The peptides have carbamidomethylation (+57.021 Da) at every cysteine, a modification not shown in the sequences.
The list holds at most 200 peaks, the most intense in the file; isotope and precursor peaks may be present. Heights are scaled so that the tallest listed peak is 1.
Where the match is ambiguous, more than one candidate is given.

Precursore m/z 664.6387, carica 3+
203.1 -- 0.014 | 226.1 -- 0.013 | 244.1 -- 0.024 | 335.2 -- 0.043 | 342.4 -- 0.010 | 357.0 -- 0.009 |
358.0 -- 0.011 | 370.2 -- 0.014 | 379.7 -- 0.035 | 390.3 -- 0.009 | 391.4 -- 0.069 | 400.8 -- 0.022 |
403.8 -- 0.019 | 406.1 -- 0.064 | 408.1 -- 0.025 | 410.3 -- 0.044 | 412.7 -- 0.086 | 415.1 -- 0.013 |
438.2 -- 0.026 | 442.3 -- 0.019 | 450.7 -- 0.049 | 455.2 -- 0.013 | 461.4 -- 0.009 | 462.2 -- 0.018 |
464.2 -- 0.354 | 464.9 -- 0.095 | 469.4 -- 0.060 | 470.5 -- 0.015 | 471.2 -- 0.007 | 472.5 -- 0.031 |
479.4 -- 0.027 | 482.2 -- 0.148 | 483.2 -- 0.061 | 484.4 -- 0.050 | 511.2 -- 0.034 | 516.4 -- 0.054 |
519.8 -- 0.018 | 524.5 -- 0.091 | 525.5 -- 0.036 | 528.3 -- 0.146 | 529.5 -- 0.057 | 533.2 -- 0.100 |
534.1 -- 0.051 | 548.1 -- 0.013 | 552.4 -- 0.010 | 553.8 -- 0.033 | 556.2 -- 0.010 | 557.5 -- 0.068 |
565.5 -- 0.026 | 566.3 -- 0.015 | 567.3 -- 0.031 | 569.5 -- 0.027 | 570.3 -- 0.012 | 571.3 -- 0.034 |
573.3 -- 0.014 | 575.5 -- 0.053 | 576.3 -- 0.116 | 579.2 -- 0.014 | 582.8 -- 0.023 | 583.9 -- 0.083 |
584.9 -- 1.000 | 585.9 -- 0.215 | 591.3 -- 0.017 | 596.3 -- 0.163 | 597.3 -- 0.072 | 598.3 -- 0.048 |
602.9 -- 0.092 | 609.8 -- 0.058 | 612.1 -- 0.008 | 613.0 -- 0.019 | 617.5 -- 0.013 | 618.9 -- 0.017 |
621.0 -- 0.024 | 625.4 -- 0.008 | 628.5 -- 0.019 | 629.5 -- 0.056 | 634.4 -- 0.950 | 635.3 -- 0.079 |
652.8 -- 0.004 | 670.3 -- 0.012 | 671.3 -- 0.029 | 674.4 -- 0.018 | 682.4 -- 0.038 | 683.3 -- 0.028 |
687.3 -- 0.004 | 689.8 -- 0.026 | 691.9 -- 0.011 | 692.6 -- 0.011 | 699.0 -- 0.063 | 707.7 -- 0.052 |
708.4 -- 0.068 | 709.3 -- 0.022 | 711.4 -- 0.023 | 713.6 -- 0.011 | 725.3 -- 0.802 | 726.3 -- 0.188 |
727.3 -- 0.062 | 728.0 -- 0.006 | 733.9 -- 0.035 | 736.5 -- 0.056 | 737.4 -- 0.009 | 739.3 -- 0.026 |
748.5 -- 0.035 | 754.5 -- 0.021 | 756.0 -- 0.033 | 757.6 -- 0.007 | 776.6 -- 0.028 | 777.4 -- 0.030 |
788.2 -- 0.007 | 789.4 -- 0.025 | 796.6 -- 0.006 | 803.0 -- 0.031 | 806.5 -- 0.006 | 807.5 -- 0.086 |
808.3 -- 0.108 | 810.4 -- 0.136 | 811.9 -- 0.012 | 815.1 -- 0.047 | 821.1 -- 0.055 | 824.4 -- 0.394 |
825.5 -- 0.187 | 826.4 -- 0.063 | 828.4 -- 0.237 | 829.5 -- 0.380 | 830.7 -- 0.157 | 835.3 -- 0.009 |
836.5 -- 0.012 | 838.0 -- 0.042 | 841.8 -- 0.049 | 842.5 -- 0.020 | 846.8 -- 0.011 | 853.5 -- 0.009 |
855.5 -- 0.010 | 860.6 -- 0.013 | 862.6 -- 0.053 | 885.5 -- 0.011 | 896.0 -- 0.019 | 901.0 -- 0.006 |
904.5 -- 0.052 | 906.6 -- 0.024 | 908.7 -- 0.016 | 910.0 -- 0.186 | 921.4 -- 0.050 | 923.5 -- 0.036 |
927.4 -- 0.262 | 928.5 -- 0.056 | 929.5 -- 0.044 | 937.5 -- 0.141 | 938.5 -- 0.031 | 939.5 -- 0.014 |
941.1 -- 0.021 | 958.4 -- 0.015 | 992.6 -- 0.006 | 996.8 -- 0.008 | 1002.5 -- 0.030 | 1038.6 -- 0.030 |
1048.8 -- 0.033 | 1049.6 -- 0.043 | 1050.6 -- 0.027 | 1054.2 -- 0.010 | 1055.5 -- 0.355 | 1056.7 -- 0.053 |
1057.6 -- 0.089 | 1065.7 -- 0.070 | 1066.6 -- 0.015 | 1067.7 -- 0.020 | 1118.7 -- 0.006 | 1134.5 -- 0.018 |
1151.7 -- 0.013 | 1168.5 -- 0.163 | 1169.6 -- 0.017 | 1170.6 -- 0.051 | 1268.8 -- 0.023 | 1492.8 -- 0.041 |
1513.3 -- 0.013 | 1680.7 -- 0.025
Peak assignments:
mz,ion
335.2,y2
482.2,y3
596.3,y4
725.3,y5
824.4,y6
412.7,y6^2+
937.5,y7
1065.7,y8
533.2,y8^2+
582.8,y9^2+
828.4,b7
927.4,b8
1055.5,b9
528.3,b9^2+
1168.5,b10
584.9,b10^2+
634.4,b11^2+
699.0,b12^2+
756.0,b13^2+
829.5,b14^2+
807.5,y6-NH3
524.5,y8-H2O^2+
739.3,b6-H2O
810.4,b7-H2O
464.2,b8^2+ or y3-H2O
576.3,b10-NH3^2+ or b10-H2O^2+
483.2,y3 isotope
597.3,y4 isotope
726.3,y5 isotope
825.5,y6 isotope
928.5,b8 isotope
938.5,y7 isotope
1056.7,b9 isotope
1066.6,y8 isotope
1169.6,b10 isotope
Candidates, best first: {"[Formyl]-HQDFNSAVQLVENFCR": 0.75}

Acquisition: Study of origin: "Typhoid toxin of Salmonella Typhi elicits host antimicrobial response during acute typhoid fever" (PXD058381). Source organism: Homo sapiens. Experimental condition: material: blood plasma, immunodepleted of 14 abundant proteins. The proteins underwent trypsin digestion. Fragment spectra were generated by CID and measured on LTQ Orbitrap Elite. Fragments were measured at unit resolution, so match them within 0.5 m/z.